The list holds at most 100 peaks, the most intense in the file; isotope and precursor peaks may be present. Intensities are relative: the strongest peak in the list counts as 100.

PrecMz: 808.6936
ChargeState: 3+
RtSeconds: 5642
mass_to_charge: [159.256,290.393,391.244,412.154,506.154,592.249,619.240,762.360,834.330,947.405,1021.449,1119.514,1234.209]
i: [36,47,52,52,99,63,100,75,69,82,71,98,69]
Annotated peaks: 592.249 = y4 | 762.360 = y6 +AV | 1119.514 = y9 +VEE | 506.154 = b4 | 619.240 = b5 +L | 834.330 = b7 +SQ | 947.405 = b8 +L
Call: [+57.0215]-M[+15.9949]DADLSQLQTEVEEAVQEC[+57.0215]R, 0.40

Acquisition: In terms of species, the sample is from Mus musculus. The sample: material: soleus muscle fiber sarcoplasm, laser-microdissected; extract: tryptic digest. Peptides were produced with trypsin as the protease. Measurements were performed with Q Exactive as the instrument.